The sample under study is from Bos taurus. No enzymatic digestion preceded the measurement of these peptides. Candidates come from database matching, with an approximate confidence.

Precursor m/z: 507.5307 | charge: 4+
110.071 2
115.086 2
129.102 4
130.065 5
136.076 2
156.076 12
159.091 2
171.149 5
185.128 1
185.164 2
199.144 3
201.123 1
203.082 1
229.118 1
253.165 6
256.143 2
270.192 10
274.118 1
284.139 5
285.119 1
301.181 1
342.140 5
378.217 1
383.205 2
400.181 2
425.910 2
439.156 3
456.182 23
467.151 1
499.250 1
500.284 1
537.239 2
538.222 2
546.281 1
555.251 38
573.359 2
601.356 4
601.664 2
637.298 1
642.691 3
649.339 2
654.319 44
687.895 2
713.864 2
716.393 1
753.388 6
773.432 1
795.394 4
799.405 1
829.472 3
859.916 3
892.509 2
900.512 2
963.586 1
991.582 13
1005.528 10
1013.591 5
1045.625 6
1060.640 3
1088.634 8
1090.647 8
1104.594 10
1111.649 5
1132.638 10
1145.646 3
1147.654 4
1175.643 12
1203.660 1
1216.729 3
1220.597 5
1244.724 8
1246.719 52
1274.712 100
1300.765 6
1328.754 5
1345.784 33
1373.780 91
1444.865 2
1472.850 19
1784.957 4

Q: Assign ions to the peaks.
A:
* 110.071 = imm H
* 136.076 = imm Y
* 156.076 = y1
* 159.091 = imm W
* 171.149 = int VV-CO
* 199.144 = int VV
* 201.123 = b5+++
* 253.165 = b2-NH3
* 256.143 = int PW-CO
* 270.192 = b2
* 284.139 = int PW
* 285.119 = y2
* 301.181 = b5++
* 342.140 = y3
* 383.205 = int VPW
* 400.181 = int VNGE
* 439.156 = y4-NH3
* 456.182 = y4
* 537.239 = y5-H2O
* 538.222 = y5-NH3
* 555.251 = y5
* 573.359 = a5
* 601.356 = b5
* 637.298 = y6-NH3
* 654.319 = y6
* 753.388 = y7
* 892.509 = b7
* 963.586 = a8
* 991.582 = b8
* 1060.640 = a9
* 1088.634 = b9
* 1246.719 = a10
* 1274.712 = b10
* 1345.784 = a11
* 1373.780 = b11
* 1472.850 = b12

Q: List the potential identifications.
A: LRPPHKYVPWVVVNGEH
Match probability: 99%

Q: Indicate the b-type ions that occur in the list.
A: b2, b5, b7, b8, b9, b10, b11 and b12.